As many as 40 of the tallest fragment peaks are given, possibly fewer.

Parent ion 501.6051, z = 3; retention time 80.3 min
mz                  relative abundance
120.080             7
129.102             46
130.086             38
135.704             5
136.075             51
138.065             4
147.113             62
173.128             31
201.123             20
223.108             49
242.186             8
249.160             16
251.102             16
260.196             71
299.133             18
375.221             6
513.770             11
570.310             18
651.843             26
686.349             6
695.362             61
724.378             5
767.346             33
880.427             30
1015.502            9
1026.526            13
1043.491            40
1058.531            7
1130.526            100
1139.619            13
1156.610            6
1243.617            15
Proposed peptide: ISYLGRFYQDLK [high]
PTMs: none; Elemental formula: C71H107N17O19; Monoisotopic mass: 1501.7929 Da; Error: +0.4 ppm; Matched intensity: 68%; Bonds covered: 7 of 11; Observed mass: 1501.793 Da; Peptide ends: one end was not made by the enzyme
Identified fragments: 120.08 = F immonium, 129.10 = y1-18, 130.09 = y1-17, 136.08 = Y immonium, 147.11 = y1, 173.13 = a2, 201.12 = b2, 223.11 = int SY-28, 242.19 = y2-18, 251.10 = int SY, 260.20 = y2, 375.22 = y3, 513.77 = y8^2+, 570.31 = y9^2+, 651.84 = y10^2+, 686.35 = y11-18^2+, 695.36 = y11^2+, 1026.53 = y8, 1139.62 = y9, 1243.62 = b10

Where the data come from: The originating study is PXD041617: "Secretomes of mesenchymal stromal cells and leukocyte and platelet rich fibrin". Species: Homo sapiens. Conditions of this sample: material: L-PRF conditioned medium; extract: conditioned medium, 3 kDa ultrafiltration. Peptides were produced with trypsin as the protease. Acquisition details: instrument LTQ Orbitrap Elite, fragmentation HCD.